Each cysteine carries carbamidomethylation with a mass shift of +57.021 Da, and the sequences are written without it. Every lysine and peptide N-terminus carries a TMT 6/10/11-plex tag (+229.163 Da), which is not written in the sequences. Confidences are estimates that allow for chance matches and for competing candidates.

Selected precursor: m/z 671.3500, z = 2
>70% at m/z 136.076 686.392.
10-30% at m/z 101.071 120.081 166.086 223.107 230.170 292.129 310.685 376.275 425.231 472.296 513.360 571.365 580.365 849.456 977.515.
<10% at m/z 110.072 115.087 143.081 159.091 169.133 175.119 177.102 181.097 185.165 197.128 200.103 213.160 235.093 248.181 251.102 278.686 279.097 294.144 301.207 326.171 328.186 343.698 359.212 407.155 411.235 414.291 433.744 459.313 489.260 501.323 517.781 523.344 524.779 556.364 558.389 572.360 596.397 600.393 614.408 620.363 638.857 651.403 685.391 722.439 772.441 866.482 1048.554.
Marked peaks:
166.09,y1
223.11,y2
294.14,y3
359.21,b1
472.30,b2
571.37,b3
686.39,b4
849.46,b5
977.52,b6
1048.55,b7
115.09,internal AA-28
143.08,internal AA
185.17,internal IV-28
200.10,internal QA
213.16,internal IV
251.10,internal DY-28
279.10,internal DY
292.13,internal YQ
328.19,internal IVD
407.16,internal DYQ
101.07,immonium Q
120.08,immonium F
136.08,immonium Y
230.17,whole tag
Rank 1: EIVDYQAAGF
Certainty: 99%
Modified residues: only the fixed ones
Molecular formula: C59[13C]4H93N12[15N]O19
Calculated monoisotopic mass: 1340.6815 Da
Precursor error: +2.9 ppm
Intensity explained: 64%
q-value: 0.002
Protein: Tripartite tricarboxylate transporter substrate binding protein (DQK91_02585, A0A6P1ZQS4)
Precursor neutral mass: 1340.685 Da
Cleavage: one end was not made by the enzyme

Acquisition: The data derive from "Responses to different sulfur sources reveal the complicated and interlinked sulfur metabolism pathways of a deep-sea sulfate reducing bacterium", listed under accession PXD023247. The sample was sourced from Oceanidesulfovibrio marinus. Sample details: run type: fraction series; strain: CS1; material: cells. Protein digestion was performed with trypsin. Instrument and fragmentation method: Q Exactive Plus, HCD.